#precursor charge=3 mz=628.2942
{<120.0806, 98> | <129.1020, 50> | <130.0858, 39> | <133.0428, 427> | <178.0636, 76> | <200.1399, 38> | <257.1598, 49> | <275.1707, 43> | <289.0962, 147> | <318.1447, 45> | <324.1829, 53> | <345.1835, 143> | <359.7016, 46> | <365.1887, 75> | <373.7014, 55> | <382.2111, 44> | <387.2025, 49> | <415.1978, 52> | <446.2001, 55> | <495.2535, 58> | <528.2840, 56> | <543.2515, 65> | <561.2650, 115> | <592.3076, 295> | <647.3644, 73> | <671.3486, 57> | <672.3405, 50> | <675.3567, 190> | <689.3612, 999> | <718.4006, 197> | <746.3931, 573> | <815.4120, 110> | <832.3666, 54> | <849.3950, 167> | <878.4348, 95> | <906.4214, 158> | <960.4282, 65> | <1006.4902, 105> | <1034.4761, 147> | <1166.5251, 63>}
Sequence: NLRGSFAC(+57.02)QC(+57.02)PPGYQK (99%)
Monoisotopic mass: 1881.8614 Da | Backbone bonds with an ion: 9 of 15 | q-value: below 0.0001 | Species: Homo sapiens | Termini: one end was not made by the enzyme | Residues whose order the peaks leave open: N1-S5, G13-Y14, Q15-K16
Peak assignments:
{<120.0806, 98> imm F | <129.1020, 50> y1-H2O | <130.0858, 39> y1-NH3 | <133.0428, 427> imm C(cam) | <178.0636, 76> unassigned | <200.1399, 38> a2 | <257.1598, 49> y2-H2O | <275.1707, 43> y2 | <289.0962, 147> int. C(+57.02)Q | <318.1447, 45> int. PGY | <324.1829, 53> unassigned | <345.1835, 143> y6^2+ | <359.7016, 46> unassigned | <365.1887, 75> b7-NH3^2+ | <373.7014, 55> b7^2+ | <382.2111, 44> unassigned | <387.2025, 49> unassigned | <415.1978, 52> int. PPGY | <446.2001, 55> int. PGYQ | <495.2535, 58> y4 | <528.2840, 56> b5 | <543.2515, 65> int. PPGYQ | <561.2650, 115> unassigned | <592.3076, 295> y5 | <647.3644, 73> a6 | <671.3486, 57> unassigned | <672.3405, 50> y6-NH3 | <675.3567, 190> b6 | <689.3612, 999> y6 | <718.4006, 197> a7 | <746.3931, 573> b7 | <815.4120, 110> unassigned | <832.3666, 54> y7-NH3 | <849.3950, 167> y7 | <878.4348, 95> unassigned | <906.4214, 158> b8 | <960.4282, 65> y8-NH3 | <1006.4902, 105> a9 | <1034.4761, 147> b9 | <1166.5251, 63> unassigned}

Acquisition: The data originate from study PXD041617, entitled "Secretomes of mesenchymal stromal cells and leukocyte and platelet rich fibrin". The origin of the sample is Homo sapiens. Conditions of this sample: material: L-PRF conditioned medium; extract: conditioned medium, 3 kDa ultrafiltration. Protein digestion was performed with trypsin. These are HCD spectra acquired on LTQ Orbitrap Elite.